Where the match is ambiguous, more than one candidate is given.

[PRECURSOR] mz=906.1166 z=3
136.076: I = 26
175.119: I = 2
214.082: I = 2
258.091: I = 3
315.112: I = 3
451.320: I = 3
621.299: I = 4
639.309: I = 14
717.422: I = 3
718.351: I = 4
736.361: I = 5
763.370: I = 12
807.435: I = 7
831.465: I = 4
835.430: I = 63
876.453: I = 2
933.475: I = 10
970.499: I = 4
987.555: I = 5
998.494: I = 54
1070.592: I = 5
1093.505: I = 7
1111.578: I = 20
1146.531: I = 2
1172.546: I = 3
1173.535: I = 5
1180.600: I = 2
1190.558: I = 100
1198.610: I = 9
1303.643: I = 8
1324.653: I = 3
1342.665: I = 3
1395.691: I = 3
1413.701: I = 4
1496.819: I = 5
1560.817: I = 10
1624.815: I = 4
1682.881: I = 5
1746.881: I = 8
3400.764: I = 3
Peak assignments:
- y(11), 1190.56
- b(5), 835.43
- b(6), 998.49
- imm Y, 136.08
- b(7), 1111.58
- b(3), 639.31
- y(7), 763.37
- y(9), 933.48
- b(8), 1198.61
- y(12), 1303.64
- a(5), 807.44
- y(10), 1093.51
- y(11)-NH3, 1173.54
- b(4), 736.36
- a(6), 970.50
- b(11), 1413.70
- b(3)-H2O, 621.30
- b(4)-H2O, 718.35
- y(11)-H2O, 1172.55
- internal PC(cam)G, 315.11
- b(10)-H2O, 1324.65
- internal PC(cam), 258.09
- b(11)-H2O, 1395.69
- b(10), 1342.67
- y(8), 876.45
- y(1), 175.12
- b(8)-H2O, 1180.60
First choice: (tmtpro)-SC(cam)SPVYLSGSAIPC(cam)GIGTNTSQR
Certainty: firm, 99%
Runners-up: n/a
PTMs: a TMTpro tag on the N-terminus, carbamidomethylation on C2 and carbamidomethylation on C14
Mass error: -0.0 ppm
Intensity explained: 87%
Source protein: Cilia- and flagella-associated protein 418 (Cfap418, Q6AY71)
Protein's organism: Rattus norvegicus

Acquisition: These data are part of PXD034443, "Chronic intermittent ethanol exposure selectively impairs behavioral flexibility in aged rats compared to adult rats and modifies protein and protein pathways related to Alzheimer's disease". The sample was prepared from Rattus norvegicus. Recorded for this sample: material: hippocampus; time: young adult (8 weeks old at start); tmt mix: ethanol gavage and water gavage rats; fraction: 6. enzyme=trypsin. MS instrument: Q Exactive HF.